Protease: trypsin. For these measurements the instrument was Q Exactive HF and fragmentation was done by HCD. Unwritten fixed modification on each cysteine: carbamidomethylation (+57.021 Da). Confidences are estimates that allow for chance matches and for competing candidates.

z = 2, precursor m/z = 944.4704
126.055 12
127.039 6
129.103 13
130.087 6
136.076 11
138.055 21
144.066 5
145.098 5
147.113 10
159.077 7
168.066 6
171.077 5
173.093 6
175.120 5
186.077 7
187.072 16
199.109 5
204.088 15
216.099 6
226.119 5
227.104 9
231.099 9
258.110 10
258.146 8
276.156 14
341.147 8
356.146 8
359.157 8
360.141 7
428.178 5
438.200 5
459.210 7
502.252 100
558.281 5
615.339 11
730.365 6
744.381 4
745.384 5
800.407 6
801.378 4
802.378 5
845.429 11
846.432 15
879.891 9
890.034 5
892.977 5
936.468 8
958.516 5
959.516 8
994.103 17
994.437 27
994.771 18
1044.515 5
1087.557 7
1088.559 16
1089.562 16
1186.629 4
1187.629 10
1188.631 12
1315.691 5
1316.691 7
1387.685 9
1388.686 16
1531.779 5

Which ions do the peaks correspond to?
- 147.113: y1+ +K
- 276.156: y2+ +E
- 502.252: y4+ +PE
- 615.339: y5+ +I
- 744.381: y6+ +E
- 845.429: y7+ +T
- 958.516: y8+ +I
- 1087.557: y9+ +E
- 1186.629: y10+ +V
- 187.072: b2+ +GE
- 258.110: b3+ +A
- 359.157: b4+ +T
- 801.378: b8+
- 129.103: y1-H2O+
- 130.087: y1-NH3+
- 258.146: y2-H2O+
- 341.147: b4-H2O+
- 428.178: b5-H2O+
- 159.077: a2+
- 356.146: int PEE

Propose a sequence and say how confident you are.
GEATSQQVEITEIPEEK
Conf.: 0.99